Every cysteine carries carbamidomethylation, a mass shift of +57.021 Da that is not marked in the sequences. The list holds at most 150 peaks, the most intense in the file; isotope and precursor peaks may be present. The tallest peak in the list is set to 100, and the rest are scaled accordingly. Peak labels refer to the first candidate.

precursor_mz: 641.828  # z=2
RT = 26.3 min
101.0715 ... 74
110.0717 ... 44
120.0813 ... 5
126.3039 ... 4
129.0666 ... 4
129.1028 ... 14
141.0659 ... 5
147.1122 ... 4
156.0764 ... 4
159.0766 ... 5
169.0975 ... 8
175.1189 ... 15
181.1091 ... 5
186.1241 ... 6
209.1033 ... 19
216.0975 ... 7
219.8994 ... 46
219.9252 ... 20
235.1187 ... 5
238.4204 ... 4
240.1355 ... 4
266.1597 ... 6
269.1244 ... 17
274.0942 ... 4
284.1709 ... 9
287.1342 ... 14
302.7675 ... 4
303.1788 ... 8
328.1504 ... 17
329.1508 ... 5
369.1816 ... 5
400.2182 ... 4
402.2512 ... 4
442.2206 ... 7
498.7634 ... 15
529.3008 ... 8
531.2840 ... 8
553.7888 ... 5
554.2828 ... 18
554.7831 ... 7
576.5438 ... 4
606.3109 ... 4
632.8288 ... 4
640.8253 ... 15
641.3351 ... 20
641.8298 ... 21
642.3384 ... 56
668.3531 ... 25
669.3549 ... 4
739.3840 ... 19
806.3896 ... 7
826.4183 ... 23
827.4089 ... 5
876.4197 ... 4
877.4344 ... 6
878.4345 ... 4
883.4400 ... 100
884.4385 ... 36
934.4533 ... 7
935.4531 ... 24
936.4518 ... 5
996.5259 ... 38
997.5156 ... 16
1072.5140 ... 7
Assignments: 175.1189 = y(1)+ +R, 303.1788 = y(2)+ +Q, 402.2512 = y(3)+ +V, 531.2840 = y(4)+ +E, 668.3531 = y(5)+ +H, 739.3840 = y(6)+ +A, 826.4183 = y(7)+ +S, 883.4400 = y(8)+ +G, 442.2206 = y(8)++, 996.5259 = y(9)+ +L, 498.7634 = y(9)++, 606.3109 = y(11)++ +SQ, 159.0766 = b(2)+ +AS, 287.1342 = b(3)+ +Q, 400.2182 = b(4)+ +L, 553.7888 = y(10)-H2O++, 554.2828 = y(10)-NH3++, 141.0659 = b(2)-H2O+, 269.1244 = b(3)-H2O+, 632.8288 = prec-H2O++, 641.8298 = prec++, 181.1091 = internal-AH-CO, 209.1033 = internal-AH, 216.0975 = internal-SQ, 101.0715 = imm Q, 110.0717 = imm H, 554.7831 = y(10)-NH3++ isotope, 669.3549 = y(5)+ isotope, 884.4385 = y(8)+ isotope
Match: ASQLGSAHEVQR
Match confidence: firm
Other candidates: none close
Modified residues: none
Theoretical neutral mass: 1281.6426 Da
Cleavages seen: 11 of 11
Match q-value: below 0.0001
Taxon: Drosophila melanogaster
Observed mass: 1281.641 Da
Order not shown by the fragments: none

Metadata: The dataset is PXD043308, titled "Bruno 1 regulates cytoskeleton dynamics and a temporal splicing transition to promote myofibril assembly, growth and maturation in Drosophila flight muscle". Species of origin: Drosophila melanogaster. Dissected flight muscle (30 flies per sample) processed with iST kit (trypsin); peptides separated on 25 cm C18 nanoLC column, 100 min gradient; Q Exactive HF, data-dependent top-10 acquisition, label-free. Conditions of this sample: material: flight muscle. The protein sample was treated with trypsin for digestion. MS instrument: Q Exactive HF | fragmentation: HCD.